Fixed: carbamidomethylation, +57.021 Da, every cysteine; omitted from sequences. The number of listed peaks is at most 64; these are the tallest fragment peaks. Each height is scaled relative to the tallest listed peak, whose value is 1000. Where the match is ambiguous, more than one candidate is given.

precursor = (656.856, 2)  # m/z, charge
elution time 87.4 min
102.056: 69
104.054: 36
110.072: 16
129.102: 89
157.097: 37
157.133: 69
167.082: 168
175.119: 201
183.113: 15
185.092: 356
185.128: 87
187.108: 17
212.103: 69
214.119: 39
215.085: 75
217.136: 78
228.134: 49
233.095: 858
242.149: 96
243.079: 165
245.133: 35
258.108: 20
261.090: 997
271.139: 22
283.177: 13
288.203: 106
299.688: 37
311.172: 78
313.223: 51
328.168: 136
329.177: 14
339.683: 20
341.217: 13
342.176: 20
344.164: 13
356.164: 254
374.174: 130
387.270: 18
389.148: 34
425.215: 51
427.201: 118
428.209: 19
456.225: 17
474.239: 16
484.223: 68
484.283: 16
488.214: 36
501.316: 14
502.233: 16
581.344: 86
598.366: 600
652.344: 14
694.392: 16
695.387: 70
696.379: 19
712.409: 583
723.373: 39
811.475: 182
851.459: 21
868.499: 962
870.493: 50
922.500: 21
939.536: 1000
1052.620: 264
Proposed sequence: EMIAGVNPNVIR
Match probability: 99%
Bonds covered: 10 of 11; Precursor neutral mass: 1311.697 Da
Marked peaks:
ion	m/z
a_1	102.06
imm(M)	104.05
int GV-CO	129.10
int GV	157.10
int IA-CO	157.13
y_1	175.12
int IA	185.13
int NP	212.10
int VN	214.12
int MI-CO	217.14
int AGV	228.13
a_2	233.10
int IAG	242.15
b_2-H2O	243.08
int MI	245.13
b_2	261.09
int GVN	271.14
y_2	288.20
int VNP	311.17
int IAGV	341.22
int AGVN	342.18
b_3-H2O	356.16
b_3	374.17
y_3	387.27
int VNPN	425.22
b_4-H2O	427.20
a_5	474.24
b_5-H2O	484.22
y_4-NH3	484.28
y_4	501.32
b_5	502.23
y_5-NH3	581.34
y_5	598.37
y_6-NH3	695.39
y_6	712.41
y_7	811.48
y_8	868.50
y_9	939.54
y_10	1052.62

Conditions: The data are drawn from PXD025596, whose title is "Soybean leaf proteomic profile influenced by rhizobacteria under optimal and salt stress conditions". Species sampled: Glycine max. Recorded for this sample: material: leaf; setting: growth chamber, vermiculite; time: 28 days after planting. The protease used was trypsin. The instrument was Q Exactive HF.